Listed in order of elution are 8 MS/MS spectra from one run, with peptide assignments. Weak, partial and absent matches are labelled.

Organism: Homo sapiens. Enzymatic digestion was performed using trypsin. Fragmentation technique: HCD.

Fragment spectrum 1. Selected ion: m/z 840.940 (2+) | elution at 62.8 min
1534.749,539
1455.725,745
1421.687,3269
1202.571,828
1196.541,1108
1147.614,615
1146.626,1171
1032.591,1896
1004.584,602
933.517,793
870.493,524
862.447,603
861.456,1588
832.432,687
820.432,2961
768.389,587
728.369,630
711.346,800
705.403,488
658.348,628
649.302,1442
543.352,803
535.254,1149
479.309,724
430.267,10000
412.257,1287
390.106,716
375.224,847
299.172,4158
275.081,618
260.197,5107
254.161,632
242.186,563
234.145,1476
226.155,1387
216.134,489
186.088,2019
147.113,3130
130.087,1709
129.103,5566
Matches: {"PKPRPEDIVNC(+57.02)DLK": "very strong, 99%"}
Bonds covered: 10 of 13
Species: Homo sapiens
Neutral mass: 1679.865 Da
Annotated peaks:
mz,ion
129.10,y1-H2O
260.20,y2
1421.69,b12
147.11,y1
820.43,b7
1032.59,b9
130.09,y1-NH3
861.46,y7
649.30,y5
226.16,b2
1146.63,b10
535.25,y4
375.22,y3
1202.57,y10
711.35,b12²⁺
933.52,b8
1455.73,y12
479.31,b4
390.11,NC(+57.02)D internal
832.43,prec-NH3²⁺
254.16,PR internal
728.37,y12²⁺
275.08,NC(+57.02) internal
1004.58,a9
242.19,y2-H2O
705.40,b6

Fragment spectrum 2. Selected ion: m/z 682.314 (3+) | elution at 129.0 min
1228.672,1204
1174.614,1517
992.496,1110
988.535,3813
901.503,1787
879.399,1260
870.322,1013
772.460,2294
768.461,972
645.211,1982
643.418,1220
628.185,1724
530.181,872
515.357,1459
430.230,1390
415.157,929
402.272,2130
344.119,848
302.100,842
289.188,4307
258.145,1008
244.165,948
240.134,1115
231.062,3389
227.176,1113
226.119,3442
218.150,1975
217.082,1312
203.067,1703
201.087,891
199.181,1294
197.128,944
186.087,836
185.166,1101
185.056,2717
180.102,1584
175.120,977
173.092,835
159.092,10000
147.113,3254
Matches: {"DDANNDPQWSEEQLIAAK as its M+1 isotope": "strong, 90%"}
Bonds covered: 14 of 17
Species: Homo sapiens
Neutral mass: 2043.920 Da (M+1 peak)
Annotated peaks:
mz,ion
159.09,imm. W
289.19,y3
988.54,y9
226.12,PQ internal
231.06,b2
147.11,y1
772.46,y7
402.27,y4
645.21,b6
218.15,y2
901.50,y8
628.19,b6-NH3
203.07,a2
1174.61,y10
515.36,y5
217.08,SE internal
199.18,LI-CO internal
643.42,y6
227.18,LI internal
870.32,b8
415.16,DANN internal
530.18,b5
344.12,NND internal
302.10,b3
186.09,AN internal

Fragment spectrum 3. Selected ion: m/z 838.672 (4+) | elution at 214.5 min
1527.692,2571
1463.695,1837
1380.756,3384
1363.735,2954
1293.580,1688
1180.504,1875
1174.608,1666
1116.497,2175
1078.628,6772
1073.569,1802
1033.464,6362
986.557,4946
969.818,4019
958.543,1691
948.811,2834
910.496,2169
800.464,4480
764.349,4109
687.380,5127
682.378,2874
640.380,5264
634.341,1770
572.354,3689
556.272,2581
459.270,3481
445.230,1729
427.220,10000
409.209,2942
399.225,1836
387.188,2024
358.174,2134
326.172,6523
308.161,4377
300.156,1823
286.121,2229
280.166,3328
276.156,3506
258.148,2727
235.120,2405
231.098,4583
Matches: {"ETLTPSELRDLVTQQLPHLM(+15.99)PSNC(+57.02)GLEEK": "strong, 90%"}
Bonds covered: 7 of 28
Species: Homo sapiens
Neutral mass: 3350.659 Da
Annotated peaks:
mz,ion
427.22,b4-H2O
326.17,b3-H2O
1033.46,y9
231.10,b2
764.35,y13²⁺
969.82,y25³⁺
276.16,y2
258.15,y2-H2O
1527.69,y13
1116.50,y10-CH4SO
358.17,TQQ internal
387.19,y3-H2O
1180.50,y10
1463.70,y13-CH4SO
399.23,LTPS internal
300.16,GLE internal
445.23,b4
1293.58,y11

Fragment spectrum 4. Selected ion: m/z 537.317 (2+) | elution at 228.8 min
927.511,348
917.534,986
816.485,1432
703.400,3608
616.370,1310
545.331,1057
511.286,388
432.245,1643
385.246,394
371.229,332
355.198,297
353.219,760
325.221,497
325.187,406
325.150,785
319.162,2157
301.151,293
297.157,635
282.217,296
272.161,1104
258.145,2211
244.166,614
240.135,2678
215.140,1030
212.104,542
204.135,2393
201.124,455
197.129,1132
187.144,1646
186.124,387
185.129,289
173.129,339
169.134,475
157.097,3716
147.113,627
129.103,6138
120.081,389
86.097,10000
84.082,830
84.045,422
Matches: {"(+43.01)-LTLSALIDGK": "weak, 50%", "(+43.01)-LTLSALLDGK": "weak, 50%"}
The I/L forms fit the peaks equally well.
Neutral mass: 1072.619 Da
Annotated peaks, assuming the first:
mz,ion
86.10,imm. L/I
129.10,a1
157.10,b1
703.40,y7
240.14,b2-H2O
204.14,y2
258.15,b2
319.16,y3
187.14,TL-CO internal
432.25,y4
816.49,y8
616.37,y6
197.13,TL-H2O internal
272.16,LSA internal
545.33,y5
215.14,TL internal
917.53,y9
84.08,imm. K-NH3
353.22,b3-H2O
147.11,y1
201.12,LS internal
385.25,LSAL internal
511.29,b5-H2O
186.12,y2-H2O
927.51,b9
173.13,LS-CO internal
371.23,b3
301.15,y3-H2O
185.13,AL internal

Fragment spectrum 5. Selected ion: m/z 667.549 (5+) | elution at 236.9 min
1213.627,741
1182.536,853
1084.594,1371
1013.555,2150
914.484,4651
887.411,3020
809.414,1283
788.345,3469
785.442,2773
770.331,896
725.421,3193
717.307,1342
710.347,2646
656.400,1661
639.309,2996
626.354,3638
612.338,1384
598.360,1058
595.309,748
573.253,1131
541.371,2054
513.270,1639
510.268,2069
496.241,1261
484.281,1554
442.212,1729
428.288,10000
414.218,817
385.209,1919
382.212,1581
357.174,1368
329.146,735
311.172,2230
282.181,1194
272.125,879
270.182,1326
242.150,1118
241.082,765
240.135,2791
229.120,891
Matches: {"IQDVGLVPMGGVMSGAVPAAAAQEAVEEDIPIAK": "strong, 90%"}
Bonds covered: 13 of 33
Species: Homo sapiens
Neutral mass: 3332.709 Da
Annotated peaks:
mz,ion
428.29,y4
914.48,y8
626.35,b6
725.42,b7
240.14,PAA internal
785.44,y7
311.17,PAAA internal
1013.56,y9
510.27,PAAAAQ internal
541.37,y5
385.21,DVGL internal
442.21,PMGGV internal
656.40,y6
513.27,b5
382.21,PAAAA internal
1084.59,y10
357.17,b3
270.18,VGL internal
496.24,b5-NH3
282.18,PIA internal
573.25,PMGGVM internal
242.15,b2
598.36,a6
229.12,VE internal
272.13,DVG internal
1213.63,y11
329.15,AQE internal

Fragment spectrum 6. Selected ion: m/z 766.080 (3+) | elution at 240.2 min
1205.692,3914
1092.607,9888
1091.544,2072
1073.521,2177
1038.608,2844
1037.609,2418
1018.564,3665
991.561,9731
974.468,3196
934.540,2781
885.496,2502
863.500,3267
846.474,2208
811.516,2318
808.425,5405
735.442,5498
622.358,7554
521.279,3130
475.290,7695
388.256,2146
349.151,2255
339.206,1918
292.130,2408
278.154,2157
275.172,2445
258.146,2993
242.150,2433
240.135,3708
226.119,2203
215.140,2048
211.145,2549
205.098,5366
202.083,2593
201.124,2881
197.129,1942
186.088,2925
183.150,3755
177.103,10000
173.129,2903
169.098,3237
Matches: {"GFSSGTVDALGVLTGAQLFSLQK": "very strong, 99%"}
Bonds covered: 12 of 22
Species: Homo sapiens
Neutral mass: 2295.218 Da
Annotated peaks:
mz,ion
177.10,a2
1092.61,y10
991.56,y9
475.29,y4
622.36,y5
735.44,y6
205.10,b2
1205.69,y11
863.50,y7
974.47,b11-H2O
258.15,y2-NH3
173.13,TV-CO internal
201.12,TV internal
934.54,y8
275.17,y2
242.15,QL internal
292.13,b3
846.47,y7-NH3
1073.52,b12-H2O
388.26,y3
1091.54,b12
215.14,LT internal
197.13,LT-H2O internal

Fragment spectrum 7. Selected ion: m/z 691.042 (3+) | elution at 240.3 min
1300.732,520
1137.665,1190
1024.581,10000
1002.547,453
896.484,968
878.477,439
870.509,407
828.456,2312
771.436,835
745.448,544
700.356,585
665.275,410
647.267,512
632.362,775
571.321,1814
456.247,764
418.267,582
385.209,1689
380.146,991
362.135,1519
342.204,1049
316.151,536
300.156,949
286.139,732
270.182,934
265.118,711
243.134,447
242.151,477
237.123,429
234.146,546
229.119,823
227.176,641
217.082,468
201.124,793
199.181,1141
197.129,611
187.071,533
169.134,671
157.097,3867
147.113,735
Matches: {"(+43.01)-LLDAVDTYIPVPARDLEK": "very strong, 99%"}
Bonds covered: 9 of 17
Species: Homo sapiens
Neutral mass: 2070.104 Da
Annotated peaks:
mz,ion
1024.58,y9
157.10,b1
828.46,y7
385.21,b3
362.14,DTY-H2O internal
1137.67,y10
380.15,DTY internal
300.16,LDA internal
270.18,b2
229.12,LD internal
201.12,LD-CO internal
456.25,b4
147.11,y1
286.14,DAV internal
265.12,TY internal
169.13,PV-CO internal
197.13,PV internal
316.15,VDT internal
187.07,DA internal
1300.73,y11
217.08,DT internal
243.13,LE internal
237.12,TY-CO internal
Apparently also in the isolation window: LQDTLEQIEEQLDVALSK/3 at m/z 691.37, with y2 234.15, b2 242.15, y4 418.27, y6 632.36, b6 700.36, y7 745.45, y9 1002.55

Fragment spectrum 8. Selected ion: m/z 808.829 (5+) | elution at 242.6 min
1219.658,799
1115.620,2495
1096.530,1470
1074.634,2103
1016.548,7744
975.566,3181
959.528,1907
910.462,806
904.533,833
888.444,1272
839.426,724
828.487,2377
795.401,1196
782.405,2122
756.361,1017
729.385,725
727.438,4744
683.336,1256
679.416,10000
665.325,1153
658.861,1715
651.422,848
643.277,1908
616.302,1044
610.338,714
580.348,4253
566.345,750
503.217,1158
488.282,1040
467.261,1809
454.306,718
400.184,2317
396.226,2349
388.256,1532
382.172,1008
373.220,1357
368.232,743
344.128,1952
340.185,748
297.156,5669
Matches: {"PQAGLIVPQAVPSSQPSVVGAGEPMDLGELVGMTPEIIQK": "strong, 90%"}
Bonds covered: 13 of 39
Species: Homo sapiens
Neutral mass: 4039.109 Da
Annotated peaks:
mz,ion
679.42,b7
1016.55,y9
297.16,b3
727.44,y6
580.35,b6
975.57,b10
1115.62,y10
828.49,y7
396.23,VPQA internal
400.18,PSSQ internal
1074.63,b11
344.13,PMD internal
643.28,PMDLGE internal
959.53,y8
467.26,b5
388.26,y3
651.42,a7
904.53,b9
340.19,PEI internal